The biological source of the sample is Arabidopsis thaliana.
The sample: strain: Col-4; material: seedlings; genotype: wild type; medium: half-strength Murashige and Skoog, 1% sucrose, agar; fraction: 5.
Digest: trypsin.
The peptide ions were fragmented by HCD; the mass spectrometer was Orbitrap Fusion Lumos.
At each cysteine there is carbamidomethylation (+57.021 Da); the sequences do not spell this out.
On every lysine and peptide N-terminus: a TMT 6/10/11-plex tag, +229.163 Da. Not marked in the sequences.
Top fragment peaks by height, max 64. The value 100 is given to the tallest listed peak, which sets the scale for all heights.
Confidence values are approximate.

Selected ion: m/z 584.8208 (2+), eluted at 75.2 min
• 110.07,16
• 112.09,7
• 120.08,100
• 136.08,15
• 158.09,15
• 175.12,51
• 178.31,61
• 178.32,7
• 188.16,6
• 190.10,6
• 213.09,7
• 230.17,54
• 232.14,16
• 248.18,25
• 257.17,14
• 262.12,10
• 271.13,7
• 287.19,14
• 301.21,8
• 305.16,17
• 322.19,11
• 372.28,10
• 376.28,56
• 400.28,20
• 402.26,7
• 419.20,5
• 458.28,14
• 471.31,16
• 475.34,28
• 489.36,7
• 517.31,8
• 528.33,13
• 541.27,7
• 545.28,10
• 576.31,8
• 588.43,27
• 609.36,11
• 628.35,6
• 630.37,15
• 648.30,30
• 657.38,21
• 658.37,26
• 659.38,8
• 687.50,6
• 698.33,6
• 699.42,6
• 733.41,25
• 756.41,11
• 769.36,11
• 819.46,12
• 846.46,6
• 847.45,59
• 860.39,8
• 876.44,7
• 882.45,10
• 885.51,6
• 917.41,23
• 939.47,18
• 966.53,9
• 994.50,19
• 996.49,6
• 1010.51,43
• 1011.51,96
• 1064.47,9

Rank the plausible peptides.
- GLADFNFR [very high, 99%]

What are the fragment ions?
120.08 [imm F] | 847.45 [b6] | 230.17 [cleaved tag] | 175.12 [y1] | 733.41 [b5] | 400.28 [b2] | 305.16 [y2-NH3] | 471.31 [b3] | 158.09 [y1-NH3] | 287.19 [b1] | 819.46 [a6] | 769.36 [y6] | 322.19 [y2] | 372.28 [a2] | 882.45 [y7] | 576.31 [precursor-NH3(2+)] | 112.09 [imm R-NH3] | 698.33 [y5] | 419.20 [y3-NH3]

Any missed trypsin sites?
No missed cleavages.

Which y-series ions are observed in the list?
y1, y2, y5, y6 and y7.

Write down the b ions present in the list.
b1, b2, b3, b5 and b6.